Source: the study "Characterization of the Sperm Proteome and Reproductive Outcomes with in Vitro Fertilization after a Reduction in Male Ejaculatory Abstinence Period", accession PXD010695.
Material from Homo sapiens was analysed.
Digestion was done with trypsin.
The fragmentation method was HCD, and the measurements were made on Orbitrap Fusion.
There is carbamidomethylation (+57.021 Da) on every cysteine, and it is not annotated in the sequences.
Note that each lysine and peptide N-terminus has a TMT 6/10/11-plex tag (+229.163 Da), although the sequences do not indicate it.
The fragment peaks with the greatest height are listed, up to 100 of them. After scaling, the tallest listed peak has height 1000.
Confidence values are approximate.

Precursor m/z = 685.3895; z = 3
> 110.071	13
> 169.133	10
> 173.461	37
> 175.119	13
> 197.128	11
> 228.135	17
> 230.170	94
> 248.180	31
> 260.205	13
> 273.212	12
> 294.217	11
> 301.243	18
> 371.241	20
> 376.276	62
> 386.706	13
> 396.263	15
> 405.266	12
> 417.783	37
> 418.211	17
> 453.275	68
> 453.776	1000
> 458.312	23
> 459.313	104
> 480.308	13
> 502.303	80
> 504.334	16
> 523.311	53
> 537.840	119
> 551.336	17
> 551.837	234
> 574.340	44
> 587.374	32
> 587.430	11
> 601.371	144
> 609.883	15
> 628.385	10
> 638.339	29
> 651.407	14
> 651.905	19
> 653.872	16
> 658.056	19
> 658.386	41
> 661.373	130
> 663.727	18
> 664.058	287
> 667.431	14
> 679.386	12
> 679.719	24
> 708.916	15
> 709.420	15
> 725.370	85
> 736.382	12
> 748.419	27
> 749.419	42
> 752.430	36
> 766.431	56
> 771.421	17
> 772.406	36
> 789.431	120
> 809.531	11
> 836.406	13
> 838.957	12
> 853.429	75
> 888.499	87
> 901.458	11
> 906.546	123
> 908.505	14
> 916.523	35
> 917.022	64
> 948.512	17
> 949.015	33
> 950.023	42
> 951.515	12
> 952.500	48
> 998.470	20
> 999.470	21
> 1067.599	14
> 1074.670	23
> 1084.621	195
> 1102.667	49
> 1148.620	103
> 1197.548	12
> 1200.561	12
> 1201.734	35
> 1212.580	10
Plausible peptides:
1) KFGDPVVQSDM[+15.9949]K - near certain
PTMs: oxidation on M11 | Calculated mass: 2053.1486 Da | Precursor error: -1.0 ppm | From protein: Heat shock 70 kDa protein 1A (HSPA1A, P0DMV8) | Position in protein: 77-88 | Protein's organism: Homo sapiens | Order not shown by the fragments: F2-G3
Peak labels: 169.13 = PV-CO internal, 197.13 = PV internal, 228.14 = VQ internal, 230.17 = cleaved tag, 294.22 = b1(2+), 376.28 = y1, 396.26 = b3(2+), 418.21 = y5-H2O(2+), 453.78 = b4(2+), 459.31 = y2-CH4SO, 502.30 = b5(2+), 523.31 = y2, 551.84 = b6(2+), 574.34 = y3-CH4SO, 587.43 = b1, 601.37 = b7(2+), 638.34 = y3, 661.37 = y4-CH4SO, 664.06 = precursor-CH4SO(3+), 679.39 = precursor-H2O(3+), 679.72 = precursor-NH3(3+), 708.92 = b9(2+), 709.42 = b9(2+)+i, 725.37 = y4, 766.43 = b10(2+), 789.43 = y5-CH4SO, 836.41 = y5-NH3, 853.43 = y5, 888.50 = y6-CH4SO, 906.55 = b4, 952.50 = y6, 1074.67 = a6, 1084.62 = y8-CH4SO, 1102.67 = b6, 1148.62 = y8, 1201.73 = b7